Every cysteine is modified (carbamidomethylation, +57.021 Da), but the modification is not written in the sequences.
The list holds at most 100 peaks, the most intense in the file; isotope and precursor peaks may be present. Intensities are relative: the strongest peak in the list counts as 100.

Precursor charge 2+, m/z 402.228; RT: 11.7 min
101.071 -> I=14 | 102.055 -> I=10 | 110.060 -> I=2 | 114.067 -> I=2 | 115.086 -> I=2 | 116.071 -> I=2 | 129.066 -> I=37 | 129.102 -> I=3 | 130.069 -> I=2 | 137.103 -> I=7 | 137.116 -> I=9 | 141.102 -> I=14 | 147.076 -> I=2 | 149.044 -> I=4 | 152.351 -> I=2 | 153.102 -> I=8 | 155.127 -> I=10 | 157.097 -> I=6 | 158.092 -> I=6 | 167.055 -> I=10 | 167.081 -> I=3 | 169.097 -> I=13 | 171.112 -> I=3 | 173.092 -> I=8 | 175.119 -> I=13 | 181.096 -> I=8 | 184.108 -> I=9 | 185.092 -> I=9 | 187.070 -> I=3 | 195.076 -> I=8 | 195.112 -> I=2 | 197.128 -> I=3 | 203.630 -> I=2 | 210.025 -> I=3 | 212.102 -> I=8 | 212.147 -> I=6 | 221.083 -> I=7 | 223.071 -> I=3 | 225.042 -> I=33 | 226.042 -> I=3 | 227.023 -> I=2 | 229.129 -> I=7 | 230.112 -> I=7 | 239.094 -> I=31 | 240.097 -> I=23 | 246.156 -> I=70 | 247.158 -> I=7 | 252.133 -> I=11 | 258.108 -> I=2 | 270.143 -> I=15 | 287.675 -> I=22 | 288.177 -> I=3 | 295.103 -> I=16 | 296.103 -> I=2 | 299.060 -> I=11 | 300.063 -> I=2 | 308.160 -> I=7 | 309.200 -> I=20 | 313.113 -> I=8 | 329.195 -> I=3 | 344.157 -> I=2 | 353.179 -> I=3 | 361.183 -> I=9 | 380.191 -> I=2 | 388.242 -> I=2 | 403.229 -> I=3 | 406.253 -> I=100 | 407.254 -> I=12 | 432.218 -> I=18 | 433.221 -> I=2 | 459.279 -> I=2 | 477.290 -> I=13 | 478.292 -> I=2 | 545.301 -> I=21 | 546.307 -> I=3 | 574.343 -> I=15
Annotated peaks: 155.127 [y1]; 212.147 [y2]; 309.200 [y3]; 406.253 [y4]; 203.630 [y4^2+]; 477.290 [y5]; 574.343 [y6]; 287.675 [y6^2+]; 129.066 [b2]; 230.112 [b3]; 137.116 [y1-H2O]; 388.242 [y4-H2O]; 329.195 [y7-H2O^2+]; 212.102 [b3-H2O]; 380.191 [b5-H2O]; 101.071 [a2]; 252.133 [internal PPG]; 270.143 [internal ATP]; 130.069 [b2 isotope]; 288.177 [y6^2+ isotope]; 407.254 [y4 isotope]; 478.292 [y5 isotope]
Peptide: GATPAPPGK(+8)
Probability correct: 99%
Competing matches: none
PTMs: a heavy SILAC label on K9
Molecular formula: C29[13C]6H58N8[15N]2O11
Monoisotopic mass: 802.4429 Da
Matched intensity: 41%
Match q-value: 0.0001
Observed mass: 802.441 Da
Order not fixed by the main ion series: G1-A2

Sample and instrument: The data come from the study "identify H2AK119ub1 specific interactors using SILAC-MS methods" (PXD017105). Sampled organism(s): Homo sapiens. Conditions of this sample: strain: HEK293T; material: nuclear extract pull-down; extract: mononucleosome pull-down, in-gel digest; bait: H2AK119ub1 mononucleosome and unmodified H2A mononucleosome mixed. The digesting enzyme was trypsin. Which instrument and fragmentation? Q Exactive and HCD.